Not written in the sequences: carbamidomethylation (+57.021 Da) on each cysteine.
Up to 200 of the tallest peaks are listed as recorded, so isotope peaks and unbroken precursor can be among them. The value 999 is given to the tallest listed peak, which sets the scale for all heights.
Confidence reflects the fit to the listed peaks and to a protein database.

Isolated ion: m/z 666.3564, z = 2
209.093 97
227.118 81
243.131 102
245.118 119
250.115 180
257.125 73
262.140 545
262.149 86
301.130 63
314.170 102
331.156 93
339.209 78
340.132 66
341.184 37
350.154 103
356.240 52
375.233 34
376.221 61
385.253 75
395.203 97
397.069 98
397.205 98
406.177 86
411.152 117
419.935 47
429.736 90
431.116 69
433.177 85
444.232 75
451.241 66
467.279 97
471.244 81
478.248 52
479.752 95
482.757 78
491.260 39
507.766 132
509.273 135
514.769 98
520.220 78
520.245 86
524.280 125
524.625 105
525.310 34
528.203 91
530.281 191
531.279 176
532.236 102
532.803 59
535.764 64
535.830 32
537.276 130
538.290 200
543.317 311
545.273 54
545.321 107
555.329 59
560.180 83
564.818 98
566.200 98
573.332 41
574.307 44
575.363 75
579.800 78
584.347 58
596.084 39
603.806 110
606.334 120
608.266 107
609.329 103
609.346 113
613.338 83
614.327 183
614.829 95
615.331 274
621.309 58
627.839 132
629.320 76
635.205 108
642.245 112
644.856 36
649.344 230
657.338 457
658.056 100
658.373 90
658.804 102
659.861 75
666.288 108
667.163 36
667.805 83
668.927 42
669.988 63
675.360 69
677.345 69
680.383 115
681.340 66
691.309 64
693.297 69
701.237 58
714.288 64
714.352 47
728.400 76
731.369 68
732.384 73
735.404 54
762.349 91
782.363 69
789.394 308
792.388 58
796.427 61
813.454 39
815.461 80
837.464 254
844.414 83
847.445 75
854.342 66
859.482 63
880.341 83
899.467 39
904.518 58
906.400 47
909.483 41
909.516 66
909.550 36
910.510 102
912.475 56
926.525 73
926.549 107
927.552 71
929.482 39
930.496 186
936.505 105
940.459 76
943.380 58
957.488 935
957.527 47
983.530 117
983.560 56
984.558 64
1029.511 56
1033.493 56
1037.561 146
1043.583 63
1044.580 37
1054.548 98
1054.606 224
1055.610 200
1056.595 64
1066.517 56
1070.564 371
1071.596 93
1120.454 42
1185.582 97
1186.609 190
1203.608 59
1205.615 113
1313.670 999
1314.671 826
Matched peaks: y2 +DK at 262.14; y5 +PAI at 543.32; y7 +RN at 813.45; y8 +I at 926.55; y9 +G at 983.56; y10 +A at 1054.61; y11++ +Y at 609.33; b4 at 406.18; b6 +IR at 675.36; b7 +N at 789.39; b7++ at 395.20; b9 +PA at 957.49; b10 +I at 1070.56; b11 +D at 1185.58; y2-NH3 at 245.12; y5-H2O at 525.31; y7-NH3 at 796.43; y8-NH3 at 909.52; y10-NH3 at 1037.56; b6-H2O at 657.34; b9-NH3 at 940.46; a2 at 250.12; y8 isotope at 927.55; y9 isotope at 984.56; y10 isotope at 1055.61
Best match: NYAGIRNPAIDK (prob. 99%)
Modifications: none
Molecular formula: C58H94N18O18
Calculated monoisotopic mass: 1330.6993 Da
Precursor error: -0.8 ppm
Explained intensity: 27%
Taxon: Brucella abortus
Neutral mass: 1330.698 Da

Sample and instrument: Organism of origin: Brucella abortus. Experimental condition: material: cell lysate; extract: Strep-tag affinity pull-down of MpcA (MagStrep XT beads). Digest: trypsin. The mass spectrometer was timsTOF Pro.